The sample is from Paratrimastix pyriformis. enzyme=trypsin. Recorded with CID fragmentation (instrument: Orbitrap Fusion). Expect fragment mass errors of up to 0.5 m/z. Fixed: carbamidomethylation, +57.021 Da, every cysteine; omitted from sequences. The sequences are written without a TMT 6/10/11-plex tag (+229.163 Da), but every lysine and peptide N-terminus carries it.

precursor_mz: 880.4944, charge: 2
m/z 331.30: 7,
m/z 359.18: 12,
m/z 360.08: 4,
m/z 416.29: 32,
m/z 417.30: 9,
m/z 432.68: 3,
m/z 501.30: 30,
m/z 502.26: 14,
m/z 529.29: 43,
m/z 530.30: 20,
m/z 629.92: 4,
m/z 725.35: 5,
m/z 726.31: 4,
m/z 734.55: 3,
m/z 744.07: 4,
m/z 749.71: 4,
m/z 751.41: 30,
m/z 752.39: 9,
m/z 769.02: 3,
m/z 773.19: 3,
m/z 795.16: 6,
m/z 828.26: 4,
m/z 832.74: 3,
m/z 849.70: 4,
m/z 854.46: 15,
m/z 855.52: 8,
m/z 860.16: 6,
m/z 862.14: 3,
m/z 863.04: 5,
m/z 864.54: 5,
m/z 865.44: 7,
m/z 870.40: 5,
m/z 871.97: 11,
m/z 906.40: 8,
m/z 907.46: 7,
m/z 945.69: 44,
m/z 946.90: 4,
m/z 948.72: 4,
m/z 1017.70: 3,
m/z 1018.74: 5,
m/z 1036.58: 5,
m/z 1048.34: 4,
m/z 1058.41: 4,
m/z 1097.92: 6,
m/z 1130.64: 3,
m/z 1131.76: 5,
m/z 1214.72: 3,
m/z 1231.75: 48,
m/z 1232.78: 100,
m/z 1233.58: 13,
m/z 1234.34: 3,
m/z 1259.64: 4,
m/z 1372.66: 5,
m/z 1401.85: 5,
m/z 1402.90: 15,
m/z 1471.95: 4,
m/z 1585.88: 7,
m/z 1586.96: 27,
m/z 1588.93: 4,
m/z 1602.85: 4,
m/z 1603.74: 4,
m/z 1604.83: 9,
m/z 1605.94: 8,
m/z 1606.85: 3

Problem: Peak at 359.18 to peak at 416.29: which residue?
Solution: That is a gap of 57.11, so it matches glycine (G) (residue mass 57.02).

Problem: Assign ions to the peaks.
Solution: {"502.26": "y4", "906.40": "y7", "1231.75": "y10", "1401.85": "y12", "359.18": "b1", "416.29": "b2", "529.29": "b3", "854.46": "b6", "1130.64": "b8", "1585.88": "b12", "331.30": "a1", "501.30": "a3", "360.08": "b1 13C", "417.30": "b2 13C", "530.30": "b3 13C", "855.52": "b6 13C"}

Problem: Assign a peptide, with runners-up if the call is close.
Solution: EGIPVEYLQIVDR (prob. 99%)

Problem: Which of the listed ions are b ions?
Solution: b1, b2, b3, b6, b8 and b12.

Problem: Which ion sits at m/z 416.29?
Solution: The peak at m/z 416.29 is the ion b2, which here means the first 2 residues (EG), charge 1+.

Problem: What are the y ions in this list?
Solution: y4, y7, y10 and y12.

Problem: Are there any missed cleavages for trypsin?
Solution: No.